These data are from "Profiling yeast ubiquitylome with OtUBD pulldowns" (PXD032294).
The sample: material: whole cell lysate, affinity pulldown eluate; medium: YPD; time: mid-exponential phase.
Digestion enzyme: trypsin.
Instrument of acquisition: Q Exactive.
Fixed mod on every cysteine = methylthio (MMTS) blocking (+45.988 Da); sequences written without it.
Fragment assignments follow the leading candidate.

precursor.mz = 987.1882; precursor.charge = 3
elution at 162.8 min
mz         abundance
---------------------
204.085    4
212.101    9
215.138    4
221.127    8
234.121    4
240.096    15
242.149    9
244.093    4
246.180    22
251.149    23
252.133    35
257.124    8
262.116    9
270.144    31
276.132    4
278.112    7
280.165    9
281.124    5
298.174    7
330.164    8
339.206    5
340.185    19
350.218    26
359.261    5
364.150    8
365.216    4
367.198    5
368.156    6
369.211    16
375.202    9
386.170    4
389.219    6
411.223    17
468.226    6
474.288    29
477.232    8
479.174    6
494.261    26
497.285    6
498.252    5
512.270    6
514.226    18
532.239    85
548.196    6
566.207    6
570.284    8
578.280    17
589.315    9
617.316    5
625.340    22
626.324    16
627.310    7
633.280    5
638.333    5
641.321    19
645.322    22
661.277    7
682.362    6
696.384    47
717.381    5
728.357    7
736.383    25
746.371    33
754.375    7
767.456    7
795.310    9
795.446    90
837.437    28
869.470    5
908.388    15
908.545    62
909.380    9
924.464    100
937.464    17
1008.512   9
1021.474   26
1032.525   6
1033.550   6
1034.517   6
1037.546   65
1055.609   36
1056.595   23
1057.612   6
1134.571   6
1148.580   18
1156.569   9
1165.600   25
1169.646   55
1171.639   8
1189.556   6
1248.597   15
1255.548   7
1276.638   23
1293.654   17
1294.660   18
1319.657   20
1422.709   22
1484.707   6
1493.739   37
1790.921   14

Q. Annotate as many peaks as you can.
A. 246.180 y2 +VK; 359.261 y3 +I; 474.288 y4 +D; 589.315 y5 +D; 736.383 y6 +F; 837.437 y7 +T; 924.464 y8 +S; 1037.546 y9 +I; 1165.600 y10 +Q; 1293.654 y11 +Q; 1422.709 y12 +E; 1493.739 y13 +A; 1790.921 y16 +PSL; 251.149 b2 +IH; 350.218 b3 +V; 497.285 b4 +F; 625.340 b5 +Q; 696.384 b6 +A; 795.446 b7 +V; 908.545 b8 +I; 1055.609 b9 +F; 1169.646 b10 +N; 1148.580 y10-NH3; 1276.638 y11-NH3; 638.333 y11-H2O 2+; 340.185 b6-NH3 2+; 389.219 b7-H2O 2+; 767.456 a7; 212.101 int. NP; 234.121 int. FN-CO; 242.149 int. QI; 257.124 int. QQ; 262.116 int. FN; 276.132 int. FQ; 280.165 int. PSL-H2O; 298.174 int. PSL; 364.150 int. TFD; 369.211 int. PSLA; 375.202 int. VFQ; 479.174 int. TFDD; 498.252 int. PSLAE; 1294.660 y11 iso1

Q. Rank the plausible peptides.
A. IHVFQAVIFNPSLAEQQISTFDDIVK [very strong]

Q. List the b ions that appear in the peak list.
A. b2, b3, b4, b5, b6, b7, b8, b9 and b10.

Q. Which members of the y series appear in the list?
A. y2, y3, y4, y5, y6, y7, y8, y9, y10, y11, y12, y13 and y16.

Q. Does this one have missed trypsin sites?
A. None.